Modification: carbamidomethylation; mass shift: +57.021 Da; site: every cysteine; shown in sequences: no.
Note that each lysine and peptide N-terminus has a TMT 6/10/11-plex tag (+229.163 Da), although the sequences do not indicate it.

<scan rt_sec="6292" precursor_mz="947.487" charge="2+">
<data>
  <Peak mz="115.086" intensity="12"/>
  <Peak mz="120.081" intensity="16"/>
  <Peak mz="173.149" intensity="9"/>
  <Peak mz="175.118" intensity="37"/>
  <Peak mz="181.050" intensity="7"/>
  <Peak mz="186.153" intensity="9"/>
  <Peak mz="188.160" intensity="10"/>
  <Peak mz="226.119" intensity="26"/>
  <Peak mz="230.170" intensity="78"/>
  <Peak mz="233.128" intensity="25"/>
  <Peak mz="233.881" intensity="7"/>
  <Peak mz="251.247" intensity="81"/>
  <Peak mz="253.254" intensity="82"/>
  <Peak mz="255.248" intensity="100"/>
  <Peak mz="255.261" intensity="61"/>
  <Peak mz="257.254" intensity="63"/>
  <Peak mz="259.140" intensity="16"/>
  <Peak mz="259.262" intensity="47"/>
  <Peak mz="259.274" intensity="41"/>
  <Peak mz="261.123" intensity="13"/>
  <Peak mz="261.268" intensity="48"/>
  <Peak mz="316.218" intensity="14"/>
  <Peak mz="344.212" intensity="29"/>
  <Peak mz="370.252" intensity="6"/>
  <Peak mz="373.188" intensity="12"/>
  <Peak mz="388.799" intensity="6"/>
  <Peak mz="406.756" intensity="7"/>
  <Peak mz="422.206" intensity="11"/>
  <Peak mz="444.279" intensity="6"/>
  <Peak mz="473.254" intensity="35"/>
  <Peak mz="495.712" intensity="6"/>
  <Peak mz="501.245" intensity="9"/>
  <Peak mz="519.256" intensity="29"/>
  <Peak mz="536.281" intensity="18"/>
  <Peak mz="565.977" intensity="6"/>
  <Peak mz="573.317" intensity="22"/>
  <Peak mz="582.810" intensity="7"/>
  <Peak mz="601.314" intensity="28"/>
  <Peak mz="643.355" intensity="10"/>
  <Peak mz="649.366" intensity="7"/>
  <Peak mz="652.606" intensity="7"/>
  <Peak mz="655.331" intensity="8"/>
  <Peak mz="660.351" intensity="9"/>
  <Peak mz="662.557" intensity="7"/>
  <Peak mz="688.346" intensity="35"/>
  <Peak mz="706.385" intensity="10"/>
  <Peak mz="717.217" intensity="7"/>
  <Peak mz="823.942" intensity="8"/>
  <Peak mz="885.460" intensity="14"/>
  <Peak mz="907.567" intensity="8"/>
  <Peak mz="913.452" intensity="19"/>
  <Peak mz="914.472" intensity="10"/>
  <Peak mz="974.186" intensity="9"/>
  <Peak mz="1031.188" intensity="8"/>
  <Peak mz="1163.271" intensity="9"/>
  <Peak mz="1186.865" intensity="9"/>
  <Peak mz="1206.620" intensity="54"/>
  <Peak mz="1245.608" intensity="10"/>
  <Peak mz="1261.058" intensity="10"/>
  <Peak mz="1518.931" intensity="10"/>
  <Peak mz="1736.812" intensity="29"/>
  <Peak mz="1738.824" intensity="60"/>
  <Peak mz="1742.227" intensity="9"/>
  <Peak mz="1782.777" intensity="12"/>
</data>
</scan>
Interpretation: NEQSPQFQGLPYTR
Assignment confidence: almost certain, 99%
Other candidates: none
Explained intensity: 36%; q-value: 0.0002; Species: Mytilus galloprovincialis
Fragment annotation:
230.170: whole tag
1206.620: y(10)
175.118: y(1)
473.254: b(2)
688.346: b(4)
344.212: b(1)
519.256: y(4)-NH3
601.314: b(3)
573.317: a(3)
913.452: b(6)
536.281: y(4)
120.081: F immonium
259.140: y(2)-NH3
885.460: a(6)
316.218: a(1)
373.188: int PQF
422.206: y(3)-NH3
1245.608: b(9)
706.385: y(6)
660.351: a(4)
501.245: int PQFQ
649.366: y(5)

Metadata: The material is from Mytilus galloprovincialis. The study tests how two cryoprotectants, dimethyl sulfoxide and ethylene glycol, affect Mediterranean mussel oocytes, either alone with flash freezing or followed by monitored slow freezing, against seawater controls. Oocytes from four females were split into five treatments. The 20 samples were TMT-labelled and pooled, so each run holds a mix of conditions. Sample conditions: material: oocytes; multiplexed conditions: seawater control, DMSO 1.5 M, ethylene glycol 1.5 M, each cryoprotectant with flash freezing or monitored slow freezing; fraction: 3. Enzymatic digestion was performed using trypsin. Measurements were performed with LTQ Orbitrap Elite as the instrument.